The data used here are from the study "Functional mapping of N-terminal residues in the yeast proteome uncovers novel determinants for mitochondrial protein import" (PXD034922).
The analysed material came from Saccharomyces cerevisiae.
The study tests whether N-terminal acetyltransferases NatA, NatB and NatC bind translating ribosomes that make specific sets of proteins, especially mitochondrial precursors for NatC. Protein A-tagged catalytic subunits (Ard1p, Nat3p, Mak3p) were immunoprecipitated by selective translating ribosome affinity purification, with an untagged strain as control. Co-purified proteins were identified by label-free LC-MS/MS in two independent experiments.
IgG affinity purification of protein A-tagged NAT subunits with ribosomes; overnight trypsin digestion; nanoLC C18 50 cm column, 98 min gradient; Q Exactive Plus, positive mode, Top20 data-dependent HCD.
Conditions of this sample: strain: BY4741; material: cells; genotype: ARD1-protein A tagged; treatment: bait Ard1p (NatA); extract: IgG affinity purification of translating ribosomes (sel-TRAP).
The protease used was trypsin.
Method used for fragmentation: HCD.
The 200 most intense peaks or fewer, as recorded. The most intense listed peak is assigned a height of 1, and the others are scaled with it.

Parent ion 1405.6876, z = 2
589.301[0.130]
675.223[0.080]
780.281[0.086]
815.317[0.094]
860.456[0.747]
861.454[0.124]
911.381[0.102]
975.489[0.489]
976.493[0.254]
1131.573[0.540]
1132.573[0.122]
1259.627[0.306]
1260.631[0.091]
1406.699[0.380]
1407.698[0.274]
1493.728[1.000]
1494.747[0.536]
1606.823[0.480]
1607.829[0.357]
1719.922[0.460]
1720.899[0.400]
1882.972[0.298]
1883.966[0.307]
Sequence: SYYGENTLYLLSFQGVN(+0.98)GTLGGNSVR (prob. 0.90)
Elemental formula: C125H188N32O42
Theoretical neutral mass: 2809.3559 Da
Error: +1.7 ppm
Intensity explained: 77%
Cleavages seen: 10 of 25
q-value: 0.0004
Measured neutral mass: 2809.361 Da
Stretches of unproven order: S1-T7, S12-F13, G15-V16, G18-L20, G21-R26
Ions assigned:
| m/z | ion |
|---|---|
| 1493.728 | y15 |
| 860.456 | y9 |
| 1131.573 | y12 |
| 975.489 | y10 |
| 1606.823 | y16 |
| 1719.922 | y17 |
| 1607.829 | y16 M+1 |
| 1883.966 | y18 M+1 |
| 1259.627 | y13 |
| 1882.972 | y18 |
| 976.493 | y10 M+1 |
| 589.301 | y6 |
| 861.454 | y9 M+1 |
| 1132.573 | y12 M+1 |
| 911.381 | b8-NH3 |
| 815.317 | b7 |
| 1260.631 | y13 M+1 |